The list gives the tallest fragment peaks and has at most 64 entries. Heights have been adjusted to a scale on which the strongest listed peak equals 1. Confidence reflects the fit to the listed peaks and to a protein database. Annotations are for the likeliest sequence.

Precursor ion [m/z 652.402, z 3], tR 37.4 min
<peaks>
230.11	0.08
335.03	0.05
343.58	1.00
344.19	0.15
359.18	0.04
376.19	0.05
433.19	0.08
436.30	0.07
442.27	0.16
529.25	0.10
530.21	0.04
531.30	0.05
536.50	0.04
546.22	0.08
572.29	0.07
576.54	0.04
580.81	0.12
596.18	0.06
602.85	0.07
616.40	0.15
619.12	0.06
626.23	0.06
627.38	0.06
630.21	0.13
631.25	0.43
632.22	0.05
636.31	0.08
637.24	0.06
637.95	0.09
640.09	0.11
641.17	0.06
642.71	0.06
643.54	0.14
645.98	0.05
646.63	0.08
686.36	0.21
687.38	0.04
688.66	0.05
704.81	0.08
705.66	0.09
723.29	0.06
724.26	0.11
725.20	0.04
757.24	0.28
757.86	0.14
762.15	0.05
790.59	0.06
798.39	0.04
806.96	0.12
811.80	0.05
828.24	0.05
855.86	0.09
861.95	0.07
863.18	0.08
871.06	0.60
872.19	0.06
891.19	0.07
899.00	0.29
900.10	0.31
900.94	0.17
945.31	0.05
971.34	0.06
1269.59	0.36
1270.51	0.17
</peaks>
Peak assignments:
* 686.36 = y4
* 343.58 = y4++
* 900.10 = y6
* 971.34 = y7
* 616.40 = y9++
* 757.24 = y12++
* 806.96 = y13++
* 442.27 = b2
* 596.18 = b4
* 724.26 = b5
* 1269.59 = b10
* 891.19 = b13++
* 572.29 = y3-NH3
* 626.23 = b10-H2O++
* 687.38 = y4 isotope
* 725.20 = b5 isotope
* 900.94 = y6 isotope
* 1270.51 = b10 isotope
Suggested sequence: [TMT6plex]-IVPGQFLAVDPK[TMT6plex]GR, very strong, 99%
Theoretical neutral mass: 1954.1770 Da
Explained intensity: 44%
Bonds covered: 8 of 13
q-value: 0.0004
Organism: Homo sapiens
Neutral mass: 1954.184 Da
Residues the ladder does not order: P3-G4, F6-L7, V9-D10, P11-G13

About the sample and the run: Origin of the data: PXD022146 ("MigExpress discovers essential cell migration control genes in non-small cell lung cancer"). This sample is of Homo sapiens origin. Proteomes of 54 non-small cell lung cancer cell lines, classed by measured migration speed, were profiled to find genes whose expression differs between fast- and slow-migrating cells. Cell lines were multiplexed with TMT10plex together with a pooled reference, and each plex was fractionated before LC-MS. Experimental condition: material: cultured cells (cell lysate); medium: RPMI with 10% FBS. The protease here was trypsin. Which instrument and fragmentation? Orbitrap Fusion Lumos and CID. The fragment scans are low resolution (about ±0.5 m/z).